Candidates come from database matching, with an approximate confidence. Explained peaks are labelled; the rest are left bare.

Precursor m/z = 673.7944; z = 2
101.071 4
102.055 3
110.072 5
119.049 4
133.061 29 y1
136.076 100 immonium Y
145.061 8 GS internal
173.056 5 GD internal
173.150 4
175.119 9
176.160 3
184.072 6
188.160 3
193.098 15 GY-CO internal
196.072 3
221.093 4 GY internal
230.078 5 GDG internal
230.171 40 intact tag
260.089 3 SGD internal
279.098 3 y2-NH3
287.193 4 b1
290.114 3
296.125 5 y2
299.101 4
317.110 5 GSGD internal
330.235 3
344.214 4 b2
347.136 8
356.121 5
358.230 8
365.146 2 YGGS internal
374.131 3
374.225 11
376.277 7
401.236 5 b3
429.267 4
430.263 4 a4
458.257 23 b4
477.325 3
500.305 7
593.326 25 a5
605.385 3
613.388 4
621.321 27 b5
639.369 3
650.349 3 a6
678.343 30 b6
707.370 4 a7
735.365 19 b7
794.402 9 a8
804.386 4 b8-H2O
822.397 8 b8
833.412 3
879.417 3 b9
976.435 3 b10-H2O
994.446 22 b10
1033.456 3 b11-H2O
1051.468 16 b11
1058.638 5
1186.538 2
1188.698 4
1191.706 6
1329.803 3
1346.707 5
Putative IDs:
1. (+229.16)-GGGGYGGSGDGYN, 99%
Formula: C53[13C]4H80N15[15N]O22
Monoisotopic mass: 1345.5738 Da
Precursor mass error: +0.4 ppm
Share of listed intensity explained: 75%
Backbone bonds with an ion: 12 of 12
Precursor neutral mass: 1345.574 Da

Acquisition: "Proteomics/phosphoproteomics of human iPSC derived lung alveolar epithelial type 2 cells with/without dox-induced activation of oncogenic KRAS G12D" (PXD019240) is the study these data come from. In terms of species, the sample is from Homo sapiens. Enzymatic digestion was performed using trypsin. The instrument in this experiment was Q Exactive HF-X. Peaks come from MaxQuant's processed lists, in which most multiply charged fragments are given as 1+.